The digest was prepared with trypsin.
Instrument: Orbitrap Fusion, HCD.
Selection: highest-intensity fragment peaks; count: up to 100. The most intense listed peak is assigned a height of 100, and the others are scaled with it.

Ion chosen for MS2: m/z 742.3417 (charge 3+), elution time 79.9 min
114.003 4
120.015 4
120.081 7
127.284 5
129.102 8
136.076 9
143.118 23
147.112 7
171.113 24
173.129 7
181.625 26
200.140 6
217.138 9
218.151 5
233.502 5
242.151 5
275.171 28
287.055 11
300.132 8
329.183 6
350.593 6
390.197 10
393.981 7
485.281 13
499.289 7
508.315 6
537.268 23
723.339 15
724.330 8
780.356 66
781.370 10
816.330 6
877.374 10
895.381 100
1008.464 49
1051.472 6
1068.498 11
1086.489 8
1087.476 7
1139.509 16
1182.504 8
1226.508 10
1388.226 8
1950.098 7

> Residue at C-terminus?
Lysine [K].

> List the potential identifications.
GLASGLNGQNSSMIDGGEFDGAK, 99%

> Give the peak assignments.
{"120.081": "Imm-F", "129.102": "y_1-H2O+", "143.118": "a_2+", "147.112": "y_1+", "171.113": "b_2+", "200.140": "y_2-H2O+", "218.151": "y_2+", "242.151": "b_3+", "275.171": "y_3+", "300.132": "internal-NGQ", "329.183": "b_4+", "390.197": "y_4+", "499.289": "b_6+", "537.268": "y_5+", "723.339": "y_7+", "780.356": "y_8+", "877.374": "y_9-H2O+", "895.381": "y_9+", "1008.464": "y_10+", "1068.498": "b_12-H2O+", "1139.509": "y_11+"}